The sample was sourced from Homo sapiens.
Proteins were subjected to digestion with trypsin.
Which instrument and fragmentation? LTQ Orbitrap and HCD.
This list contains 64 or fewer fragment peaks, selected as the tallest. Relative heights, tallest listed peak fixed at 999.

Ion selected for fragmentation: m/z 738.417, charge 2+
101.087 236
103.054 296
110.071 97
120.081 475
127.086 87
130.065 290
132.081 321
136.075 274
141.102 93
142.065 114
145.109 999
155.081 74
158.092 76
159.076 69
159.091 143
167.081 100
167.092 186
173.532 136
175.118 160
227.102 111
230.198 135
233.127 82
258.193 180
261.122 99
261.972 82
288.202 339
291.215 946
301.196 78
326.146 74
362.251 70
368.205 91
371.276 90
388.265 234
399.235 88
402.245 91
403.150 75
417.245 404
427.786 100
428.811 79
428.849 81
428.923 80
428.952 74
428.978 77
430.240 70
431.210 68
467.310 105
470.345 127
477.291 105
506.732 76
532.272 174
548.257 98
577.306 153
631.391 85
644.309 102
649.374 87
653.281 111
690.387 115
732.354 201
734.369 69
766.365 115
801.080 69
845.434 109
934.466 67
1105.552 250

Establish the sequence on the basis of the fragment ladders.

The uncharged mass of the precursor at m/z 738.417 (2+) is 1474.819 Da.

y series read C-terminus first; origin at water plus a proton (19.018):
y1 175.118: +156.100 = R
y2 288.202: +113.084 = L/I
y3 417.245: +129.043 = E
y4 532.272: +115.027 = D
y6 732.354: +200.082 = tentatively A + E, order unknown
y7 845.434: +113.080 = L/I
y9 1105.552: +260.118 = tentatively L/I + M(+15.99), or P + Y, order unknown
From: last y ion; to: whole peptide (MH+); difference: 370.27 = possibly L/I + L/I, after taking off the terminal +144.10

b series, read from the N-terminus, starting from a proton (1.007):
b1 258.193: +257.186 = L/I with the terminal +144.10
b2 371.276: +113.083 = L/I
b4 631.391: +260.115 = tentatively L/I + M(+15.99), or P + Y, order unknown

The steps fix [iTRAQ4plex]-LL[260.115 Da]L[200.082 Da]DELR, where a mass stands for residues that they leave open. L is written for L/I.

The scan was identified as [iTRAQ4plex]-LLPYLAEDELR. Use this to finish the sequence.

The gap of 260.115 is PY, calculated 260.116.
The gap of 200.082 is AE, calculated 200.080.
Peptide mass: 1474.815 Da (calculated).

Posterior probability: 0.99
Peak annotations: imm Y 136.08; intact tag 145.11; y1-NH3 158.09; y1 175.12; a1 230.20; b1 258.19; y2 288.20; b2 371.28; y3-H2O 399.24; y3 417.25; y4 532.27; b4 631.39; y6 732.35; y7 845.43; y9 1105.55